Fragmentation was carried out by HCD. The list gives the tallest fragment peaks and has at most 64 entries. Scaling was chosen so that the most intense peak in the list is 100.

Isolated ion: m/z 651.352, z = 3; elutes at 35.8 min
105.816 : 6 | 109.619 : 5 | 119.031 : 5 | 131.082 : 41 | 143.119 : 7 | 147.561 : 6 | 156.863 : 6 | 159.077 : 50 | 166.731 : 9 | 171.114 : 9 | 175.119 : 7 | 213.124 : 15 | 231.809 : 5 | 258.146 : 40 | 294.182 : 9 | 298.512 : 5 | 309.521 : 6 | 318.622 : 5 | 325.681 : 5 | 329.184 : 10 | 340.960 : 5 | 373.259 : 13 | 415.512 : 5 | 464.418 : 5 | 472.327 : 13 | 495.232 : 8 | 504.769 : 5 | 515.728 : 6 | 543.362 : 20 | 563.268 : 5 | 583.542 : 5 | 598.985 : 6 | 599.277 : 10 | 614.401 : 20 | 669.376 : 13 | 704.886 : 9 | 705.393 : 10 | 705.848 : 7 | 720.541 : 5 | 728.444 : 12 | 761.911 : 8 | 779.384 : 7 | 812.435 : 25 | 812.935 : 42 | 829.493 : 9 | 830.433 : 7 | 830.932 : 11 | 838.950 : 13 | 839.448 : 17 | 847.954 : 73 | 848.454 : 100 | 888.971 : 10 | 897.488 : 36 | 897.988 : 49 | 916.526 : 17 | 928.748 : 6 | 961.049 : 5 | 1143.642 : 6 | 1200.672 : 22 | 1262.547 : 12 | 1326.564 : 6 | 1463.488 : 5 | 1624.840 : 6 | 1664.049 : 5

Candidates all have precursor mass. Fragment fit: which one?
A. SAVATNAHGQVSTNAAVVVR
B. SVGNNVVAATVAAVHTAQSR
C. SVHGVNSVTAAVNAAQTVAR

A. Matched b and y ions: 19 for A, 2 for B and 2 for C.

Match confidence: 99%
Identified fragments:
y1	175.119
y3	373.259
y4	472.327
y5	543.362
y6	614.401
y7	728.444
y8	829.493
y9	916.526
y11	1143.642
y12	1200.672
y13^2+	669.376
y14^2+	704.886
y15^2+	761.911
y16^2+	812.435
y17^2+	847.954
y18^2+	897.488
b2	159.077
b3	258.146
b4	329.184
y17-H2O^2+	838.950
y17-NH3^2+	839.448
y18-NH3^2+	888.971
b18-H2O^2+	830.932
a2	131.082
internal AV-CO	143.119
internal AV	171.114
y14^2+ 13C	705.393
y16^2+ 13C	812.935
y17^2+ 13C	848.454
y18^2+ 13C	897.988